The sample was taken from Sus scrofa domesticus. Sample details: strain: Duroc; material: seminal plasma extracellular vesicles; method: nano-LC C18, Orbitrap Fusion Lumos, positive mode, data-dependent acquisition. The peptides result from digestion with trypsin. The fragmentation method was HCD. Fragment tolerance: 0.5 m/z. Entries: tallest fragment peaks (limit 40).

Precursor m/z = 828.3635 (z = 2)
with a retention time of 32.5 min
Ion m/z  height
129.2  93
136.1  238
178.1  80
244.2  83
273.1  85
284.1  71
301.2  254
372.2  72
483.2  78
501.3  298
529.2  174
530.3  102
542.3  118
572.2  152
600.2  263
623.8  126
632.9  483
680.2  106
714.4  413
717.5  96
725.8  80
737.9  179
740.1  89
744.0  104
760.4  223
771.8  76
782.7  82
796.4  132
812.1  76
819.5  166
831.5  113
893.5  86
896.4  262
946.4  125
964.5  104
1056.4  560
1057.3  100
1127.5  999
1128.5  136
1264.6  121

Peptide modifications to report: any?
Reportable modification: yes; carbamidomethylation on C6.

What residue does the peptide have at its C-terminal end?
Y = tyrosine.

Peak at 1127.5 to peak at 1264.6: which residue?
Difference 137.1, in line with histidine (H) (residue mass 137.1).

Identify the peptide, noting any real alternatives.
LDYHAC(cam)GGRLTDDY (99%)

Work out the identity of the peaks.
896.4: y8; 1056.4: y9; 1127.5: y10; 1264.6: y11; 632.9: y11++; 714.4: y12++; 771.8: y13++; 529.2: b4; 600.2: b5; 760.4: b6; 737.9: b13++; 501.3: a4; 572.2: a5 or b10++; 819.5: p-H2O++; 136.1: imm Y; 1057.3: y9 isotope; 1128.5: y10 isotope